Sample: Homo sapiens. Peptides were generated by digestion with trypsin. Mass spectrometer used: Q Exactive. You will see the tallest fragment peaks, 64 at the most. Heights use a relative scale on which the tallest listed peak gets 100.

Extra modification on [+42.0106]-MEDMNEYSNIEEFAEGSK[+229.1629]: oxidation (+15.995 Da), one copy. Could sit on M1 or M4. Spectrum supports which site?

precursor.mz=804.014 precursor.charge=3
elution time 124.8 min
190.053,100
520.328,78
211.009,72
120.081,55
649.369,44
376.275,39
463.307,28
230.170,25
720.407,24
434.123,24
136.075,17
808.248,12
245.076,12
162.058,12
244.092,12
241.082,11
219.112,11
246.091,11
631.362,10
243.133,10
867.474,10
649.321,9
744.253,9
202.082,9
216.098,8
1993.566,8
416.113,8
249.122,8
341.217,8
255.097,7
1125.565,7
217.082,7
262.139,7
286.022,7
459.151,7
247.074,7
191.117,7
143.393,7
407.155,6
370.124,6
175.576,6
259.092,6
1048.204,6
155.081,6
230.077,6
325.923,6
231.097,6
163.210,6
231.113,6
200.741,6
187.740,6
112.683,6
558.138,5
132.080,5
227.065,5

The ion evidence from b1 at 190.053 and b3 at 434.123 matches a modified M1 and not a modification on M4. The modification is on M1: [+42.0106]-M[+15.9949]EDMNEYSNIEEFAEGSK[+229.1629].

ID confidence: confident
Marked peaks: 376.275 y1, 463.307 y2, 520.328 y3, 649.369 y4, 720.407 y5, 867.474 y6, 1125.565 y8, 190.053 b1, 434.123 b3, 808.248 b6, 631.362 y4-H2O, 255.097 b2-CH4SO, 370.124 b3-CH4SO, 416.113 b3-H2O, 744.253 b6-CH4SO, 162.058 a1, 191.117 internal-FA-CO, 202.082 internal-SN, 216.098 internal-NE-CO, 217.082 internal-ED-CO, 219.112 internal-FA, 227.065 internal-ED-H2O, 231.097 internal-EE-CO, 241.082 internal-EE-H2O, 243.133 internal-IE, 244.092 internal-NE, 245.076 internal-ED, 246.091 internal-MN, 247.074 internal-DM, 259.092 internal-EE, 407.155 internal-NEY, 120.081 immonium F, 136.075 immonium Y, 230.170 cleaved tag